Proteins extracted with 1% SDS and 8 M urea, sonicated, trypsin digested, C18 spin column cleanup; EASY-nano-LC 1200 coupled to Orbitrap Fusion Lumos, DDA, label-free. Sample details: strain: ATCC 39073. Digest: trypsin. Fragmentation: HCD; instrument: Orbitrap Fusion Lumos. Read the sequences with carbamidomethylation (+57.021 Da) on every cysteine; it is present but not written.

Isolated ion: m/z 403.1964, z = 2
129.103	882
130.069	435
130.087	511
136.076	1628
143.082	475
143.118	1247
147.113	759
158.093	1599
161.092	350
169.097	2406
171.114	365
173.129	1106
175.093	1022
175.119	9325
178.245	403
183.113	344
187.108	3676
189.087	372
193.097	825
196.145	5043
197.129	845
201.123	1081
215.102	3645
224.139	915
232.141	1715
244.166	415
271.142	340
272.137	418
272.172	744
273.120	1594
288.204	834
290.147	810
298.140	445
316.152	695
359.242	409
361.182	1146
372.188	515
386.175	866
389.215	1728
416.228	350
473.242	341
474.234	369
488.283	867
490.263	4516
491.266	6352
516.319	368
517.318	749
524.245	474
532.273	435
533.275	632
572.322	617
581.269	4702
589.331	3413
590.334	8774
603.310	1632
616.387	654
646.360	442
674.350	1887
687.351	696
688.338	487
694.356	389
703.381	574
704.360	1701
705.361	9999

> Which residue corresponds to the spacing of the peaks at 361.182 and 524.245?
A gap of 163.063 fits tyrosine (Y), residue mass 163.063.

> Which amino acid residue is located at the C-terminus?
Arginine (R).

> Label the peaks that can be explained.
y1 +R = 175.119, y2 +G = 232.141, y3 +E = 361.182, y4 +Y = 524.245, y5 +G = 581.269, y6 +L = 694.356, y1-NH3 = 158.093, a2 = 197.129, imm. Y = 136.076

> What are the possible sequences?
(pyro)-QLGYEGR (high)
Probable second peptide in the scan: VDVTVDR, 2+, precursor 402.22. Ions: b2 = 215.102, y2 = 290.147, y3 = 389.215, y4 = 490.263, y5 = 589.331, y6 = 704.360